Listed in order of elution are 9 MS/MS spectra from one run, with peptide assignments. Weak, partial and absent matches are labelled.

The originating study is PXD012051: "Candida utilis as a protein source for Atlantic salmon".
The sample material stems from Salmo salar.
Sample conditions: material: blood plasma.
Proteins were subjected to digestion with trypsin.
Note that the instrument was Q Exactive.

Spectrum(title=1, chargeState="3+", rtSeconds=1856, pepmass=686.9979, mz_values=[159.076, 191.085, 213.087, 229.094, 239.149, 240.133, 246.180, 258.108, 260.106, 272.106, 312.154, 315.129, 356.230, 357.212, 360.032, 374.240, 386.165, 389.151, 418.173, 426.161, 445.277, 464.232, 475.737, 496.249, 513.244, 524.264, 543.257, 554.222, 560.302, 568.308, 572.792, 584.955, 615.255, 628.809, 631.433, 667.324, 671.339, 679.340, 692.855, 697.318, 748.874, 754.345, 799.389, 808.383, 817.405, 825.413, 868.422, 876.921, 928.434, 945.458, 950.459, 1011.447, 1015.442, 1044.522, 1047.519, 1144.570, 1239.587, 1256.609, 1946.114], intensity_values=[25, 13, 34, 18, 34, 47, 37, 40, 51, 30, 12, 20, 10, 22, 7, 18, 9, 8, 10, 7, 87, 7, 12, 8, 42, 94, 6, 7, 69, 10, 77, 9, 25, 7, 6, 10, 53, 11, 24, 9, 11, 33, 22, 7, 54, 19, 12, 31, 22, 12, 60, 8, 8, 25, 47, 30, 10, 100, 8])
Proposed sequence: ASMQEQKPDVQEQN[Deamidated]AQVK (confidence 0.98)
Cleavages seen: 11 of 17
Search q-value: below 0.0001
Species: Salmo salar
Order taken from the database: A1-S2, M3-Q4, E5-Q6, P8-D9, E12-Q13, V17-K18
Annotation: b2 159.076, PD internal 213.087, y2 246.180, QE internal 258.108, MQ internal 260.106, b3-H2O 272.106, PDV internal 312.154, QN[Deamidated]A internal 315.129, y3-H2O 356.230, y3-NH3 357.212, y3 374.240, QEQ internal 386.165, MQE internal 389.151, b4 418.173, y4 445.277, y8-H2O++ 464.232, y5 560.302, y11++ 628.809, y6-NH3 671.339, y12++ 692.855, PDVQEQ internal 697.318, y7-H2O 799.389, y7 817.405, y15-NH3++ 876.921, y8-NH3 928.434, y8 945.458, b9 1015.442, y9 1044.522, y11-NH3 1239.587, y11 1256.609

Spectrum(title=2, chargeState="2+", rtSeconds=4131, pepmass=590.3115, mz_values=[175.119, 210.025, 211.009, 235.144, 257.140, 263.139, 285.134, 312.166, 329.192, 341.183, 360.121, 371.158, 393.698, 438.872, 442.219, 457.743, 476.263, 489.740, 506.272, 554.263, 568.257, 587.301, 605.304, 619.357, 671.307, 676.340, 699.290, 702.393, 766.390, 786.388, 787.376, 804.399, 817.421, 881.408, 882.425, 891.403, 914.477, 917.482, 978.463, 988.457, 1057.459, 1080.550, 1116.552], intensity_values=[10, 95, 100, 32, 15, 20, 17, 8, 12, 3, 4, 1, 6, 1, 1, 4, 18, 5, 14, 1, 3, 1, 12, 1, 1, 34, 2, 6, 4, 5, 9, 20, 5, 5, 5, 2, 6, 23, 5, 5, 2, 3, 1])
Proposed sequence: VYLQAEFPGR (confidence 0.99)
Cleavages seen: 8 of 9
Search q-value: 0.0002
Species: Salmo salar
Order taken from the database: P8-G9
Annotation: y1 175.119, a2 235.144, b2 263.139, y3-NH3 312.166, y3 329.192, y7-H2O++ 393.698, y4 476.263, y5 605.304, y6 676.340, y7-H2O 786.388, y7-NH3 787.376, y7 804.399, y8 917.482, y9 1080.550

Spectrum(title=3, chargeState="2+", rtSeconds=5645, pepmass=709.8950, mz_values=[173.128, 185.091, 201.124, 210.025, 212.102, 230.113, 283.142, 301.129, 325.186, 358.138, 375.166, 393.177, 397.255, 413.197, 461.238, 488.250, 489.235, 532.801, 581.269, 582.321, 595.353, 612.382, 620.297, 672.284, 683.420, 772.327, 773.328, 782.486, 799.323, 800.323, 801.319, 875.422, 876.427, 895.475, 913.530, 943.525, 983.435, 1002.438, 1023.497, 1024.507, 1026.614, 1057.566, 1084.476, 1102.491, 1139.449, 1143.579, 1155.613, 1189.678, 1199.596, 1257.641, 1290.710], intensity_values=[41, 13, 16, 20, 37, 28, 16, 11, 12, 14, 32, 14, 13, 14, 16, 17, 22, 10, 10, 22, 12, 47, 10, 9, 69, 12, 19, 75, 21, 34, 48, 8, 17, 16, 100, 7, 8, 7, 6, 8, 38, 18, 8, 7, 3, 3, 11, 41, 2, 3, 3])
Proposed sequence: QTYIMVAPNILR (confidence 0.99)
Cleavages seen: 6 of 11
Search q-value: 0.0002
Species: Salmo salar
Order taken from the database: Q1-T2, P8-R12
Annotation: b2-H2O 212.102, b2 230.113, APN internal 283.142, PNI internal 325.186, b3-H2O 375.166, b3 393.177, b4-H2O 488.250, b4-NH3 489.235, y5 612.382, y6 683.420, y7 782.486, y8 913.530, y9 1026.614, y10 1189.678

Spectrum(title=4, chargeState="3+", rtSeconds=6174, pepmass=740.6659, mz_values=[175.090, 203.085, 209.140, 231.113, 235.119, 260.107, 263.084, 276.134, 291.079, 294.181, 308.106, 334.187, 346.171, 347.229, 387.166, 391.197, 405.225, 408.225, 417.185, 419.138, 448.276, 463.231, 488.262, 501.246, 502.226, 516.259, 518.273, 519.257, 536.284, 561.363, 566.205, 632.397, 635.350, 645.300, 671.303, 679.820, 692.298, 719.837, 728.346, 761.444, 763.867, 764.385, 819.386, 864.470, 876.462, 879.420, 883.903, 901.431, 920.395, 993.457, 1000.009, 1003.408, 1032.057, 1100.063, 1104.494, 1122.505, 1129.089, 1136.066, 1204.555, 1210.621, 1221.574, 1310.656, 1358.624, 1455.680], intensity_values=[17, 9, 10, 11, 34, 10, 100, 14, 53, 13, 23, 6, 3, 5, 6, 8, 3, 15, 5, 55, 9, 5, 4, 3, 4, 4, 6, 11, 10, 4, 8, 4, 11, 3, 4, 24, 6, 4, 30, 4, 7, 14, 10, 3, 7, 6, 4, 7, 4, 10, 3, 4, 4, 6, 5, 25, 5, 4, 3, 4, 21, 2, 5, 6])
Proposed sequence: C[Pyro-carbamidomethyl]FQFQAPHVENDEVQNFK (confidence 0.75); alternatively none of these (confidence 0.25)
Annotation: PH internal 235.119, a2 263.084, FQ internal 276.134, b2 291.079, y2 294.181, PHV internal 334.187, y3-NH3 391.197, APHV internal 405.225, y3 408.225, b3 419.138, PHVE internal 463.231, y4-H2O 518.273, y4-NH3 519.257, y4 536.284, b4 566.205, y5 635.350, y11-NH3++ 671.303, y11++ 679.820, PHVEND internal 692.298, y12-NH3++ 719.837, y12++ 728.346, y13++ 763.867, y6 764.385, y14-NH3++ 819.386, y7 879.420, y15++ 901.431, y8 993.457, y9-H2O 1104.494, y9 1122.505, y10-NH3 1204.555, y10 1221.574, y11 1358.624, y12 1455.680

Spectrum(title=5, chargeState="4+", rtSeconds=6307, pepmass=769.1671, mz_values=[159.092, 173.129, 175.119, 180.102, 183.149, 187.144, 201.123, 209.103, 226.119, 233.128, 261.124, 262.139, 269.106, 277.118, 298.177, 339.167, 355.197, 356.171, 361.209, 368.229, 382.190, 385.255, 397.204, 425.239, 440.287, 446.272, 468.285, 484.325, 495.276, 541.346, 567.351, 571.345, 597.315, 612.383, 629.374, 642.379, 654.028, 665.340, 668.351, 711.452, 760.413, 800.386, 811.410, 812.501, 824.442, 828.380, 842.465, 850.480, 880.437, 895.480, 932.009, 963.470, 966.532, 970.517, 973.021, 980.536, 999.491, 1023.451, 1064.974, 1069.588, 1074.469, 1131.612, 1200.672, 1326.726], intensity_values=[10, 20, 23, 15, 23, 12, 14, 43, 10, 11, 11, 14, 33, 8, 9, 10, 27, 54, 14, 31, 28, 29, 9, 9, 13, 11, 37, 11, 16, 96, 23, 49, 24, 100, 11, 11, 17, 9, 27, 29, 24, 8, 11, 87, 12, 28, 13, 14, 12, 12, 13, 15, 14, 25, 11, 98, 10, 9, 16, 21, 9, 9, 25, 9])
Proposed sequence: MHLLSTQSTIPYVLRIELTDWQGNKK with an M+2 precursor (confidence 0.90)
Cleavages seen: 10 of 25
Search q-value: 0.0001
Species: Salmo salar
Order taken from the database: M1-H2, S5-Q7, S8-T9, V13-D20, W21-Q22, G23-K26
Annotation: Imm-W 159.092, b2 269.106, b3 382.190, b7-H2O++ 397.204, y4 446.272, b4 495.276, PYVLR internal 629.374, y16+++ 654.028, b6-H2O 665.340, y6 760.413, b7 811.410, y14++ 850.480, b8-H2O 880.437, y15++ 932.009, y16++ 980.536, b9 999.491

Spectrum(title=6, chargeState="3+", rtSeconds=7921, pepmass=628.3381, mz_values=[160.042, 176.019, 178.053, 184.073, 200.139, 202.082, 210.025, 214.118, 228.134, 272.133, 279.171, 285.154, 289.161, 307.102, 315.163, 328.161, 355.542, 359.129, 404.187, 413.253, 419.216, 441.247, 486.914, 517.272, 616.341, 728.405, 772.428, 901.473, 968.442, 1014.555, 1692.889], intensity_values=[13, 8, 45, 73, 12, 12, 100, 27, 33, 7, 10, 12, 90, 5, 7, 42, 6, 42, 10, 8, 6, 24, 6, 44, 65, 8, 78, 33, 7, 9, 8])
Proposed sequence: [Carbamyl]-GINILNSNLEGVVIDNR (confidence 0.85); alternatively none of these (confidence 0.15)
Cleavages seen: 10 of 16
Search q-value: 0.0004
Species: Salmo salar
Order taken from the database: G1-I2, L5-N8, G11-V12, N16-R17
Annotation: NS-H2O internal 184.073, IN-CO internal 200.139, NS internal 202.082, b2 214.118, IN internal 228.134, y2-NH3 272.133, y2 289.161, LNS internal 315.163, b3 328.161, y3 404.187, a4 413.253, b4 441.247, y4 517.272, y5 616.341, y7 772.428, y8 901.473, y9 1014.555

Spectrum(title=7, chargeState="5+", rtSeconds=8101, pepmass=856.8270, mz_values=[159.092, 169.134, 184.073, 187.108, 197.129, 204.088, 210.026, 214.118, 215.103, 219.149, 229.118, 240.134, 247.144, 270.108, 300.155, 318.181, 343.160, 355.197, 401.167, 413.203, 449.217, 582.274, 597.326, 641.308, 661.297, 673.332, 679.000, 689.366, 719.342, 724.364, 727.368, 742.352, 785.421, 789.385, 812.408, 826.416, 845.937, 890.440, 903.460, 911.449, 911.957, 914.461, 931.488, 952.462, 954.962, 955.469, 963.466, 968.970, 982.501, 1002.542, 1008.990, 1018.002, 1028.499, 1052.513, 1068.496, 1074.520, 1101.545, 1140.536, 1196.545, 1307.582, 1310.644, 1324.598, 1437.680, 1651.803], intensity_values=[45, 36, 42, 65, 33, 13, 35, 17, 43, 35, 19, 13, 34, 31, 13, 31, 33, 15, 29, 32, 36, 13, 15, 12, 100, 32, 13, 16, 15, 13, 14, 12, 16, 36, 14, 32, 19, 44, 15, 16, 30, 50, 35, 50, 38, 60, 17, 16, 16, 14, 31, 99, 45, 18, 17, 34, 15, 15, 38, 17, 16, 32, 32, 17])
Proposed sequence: VFALNSGLEPVTDSINVEIMNPDGITLLQEDYKPDNGMK with an M+3 precursor (confidence 0.80); alternatively VFALNSGLEPVTDSIN[Deamidated]VEIMNPDGITLLQEDYKPDNGMK with an M+2 precursor (confidence 0.10); alternatively none of these (confidence 0.10)
The 1 Da shift has two readings: isotope or deamidation.
Species: Salmo salar
Annotation, taking the likeliest candidate: a2 219.149, b2 247.144, PDG internal 270.108, GLE internal 300.155, b3 318.181, NVE internal 343.160, PVTD internal 413.203, y4 449.217, PDGITL internal 597.326, y6 661.297, b7 689.366, y12++ 719.342, b8-NH3 785.421, y7 789.385, y14++ 826.416, y16++ 911.449, y16++ isotope 911.957, b9-NH3 914.461, b9 931.488, y8 952.462, y17++ 968.970, y18-NH3++ 1008.990, y19++ 1074.520, y10 1196.545, y11-NH3 1307.582, y23++ 1310.644, y11 1324.598, y12 1437.680, y14 1651.803

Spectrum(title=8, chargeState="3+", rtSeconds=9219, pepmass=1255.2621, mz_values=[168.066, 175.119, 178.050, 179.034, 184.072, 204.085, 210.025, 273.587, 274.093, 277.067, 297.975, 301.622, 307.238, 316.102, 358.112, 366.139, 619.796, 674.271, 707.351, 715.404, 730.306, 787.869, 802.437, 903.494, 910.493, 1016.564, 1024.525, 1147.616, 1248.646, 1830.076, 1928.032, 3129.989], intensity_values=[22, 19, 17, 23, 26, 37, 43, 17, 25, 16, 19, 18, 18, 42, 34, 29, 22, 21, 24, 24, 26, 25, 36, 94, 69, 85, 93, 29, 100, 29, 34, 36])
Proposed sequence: QEGSYTVFAPTDEAFDGLTEQDITMLTSDVNVLR with an M+1 precursor (confidence 0.60); alternatively none of these (confidence 0.40)
Annotation: y1 175.119, y6 715.404, y7 802.437, y8 903.494, y9 1016.564, y10 1147.616, y11 1248.646

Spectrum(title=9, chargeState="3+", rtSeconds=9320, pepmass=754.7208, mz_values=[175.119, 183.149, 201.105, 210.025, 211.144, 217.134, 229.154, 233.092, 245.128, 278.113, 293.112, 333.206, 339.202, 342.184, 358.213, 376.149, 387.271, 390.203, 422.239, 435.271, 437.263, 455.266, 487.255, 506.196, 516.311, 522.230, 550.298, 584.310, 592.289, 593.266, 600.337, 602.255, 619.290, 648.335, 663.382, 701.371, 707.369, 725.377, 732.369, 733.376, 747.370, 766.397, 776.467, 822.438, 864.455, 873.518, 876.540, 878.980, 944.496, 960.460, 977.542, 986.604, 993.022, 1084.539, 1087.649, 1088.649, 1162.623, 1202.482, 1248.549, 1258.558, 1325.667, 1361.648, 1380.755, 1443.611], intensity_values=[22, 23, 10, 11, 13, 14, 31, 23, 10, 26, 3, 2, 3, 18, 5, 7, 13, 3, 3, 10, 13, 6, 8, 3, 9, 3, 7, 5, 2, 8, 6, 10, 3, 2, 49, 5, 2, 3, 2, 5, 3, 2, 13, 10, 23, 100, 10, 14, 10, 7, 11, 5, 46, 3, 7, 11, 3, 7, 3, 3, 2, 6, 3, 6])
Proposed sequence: YNPMLIEYETLPIFELVR + a sodium ion in place of a proton (+21.982 Da) (site open) (confidence 0.90)
Species: Salmo salar
Annotation: y1 175.119, LP-CO internal 183.149, LP internal 211.144, b2 278.113, EY internal 293.112, PML internal 342.184, MLI internal 358.213, y3 387.271, IFE internal 390.203, y7++ 437.263, PMLI internal 455.266, MLIE internal 487.255, y4 516.311, PMLIE internal 584.310, PIFEL internal 600.337, b5 619.290, y5 663.382, y11++ 701.371, b6 732.369, PMLIEY internal 747.370, y6 776.467, y13++ 822.438, y7 873.518, y14++ 878.980, y15++ 944.496, y8 986.604, y16++ 993.022, y9 1087.649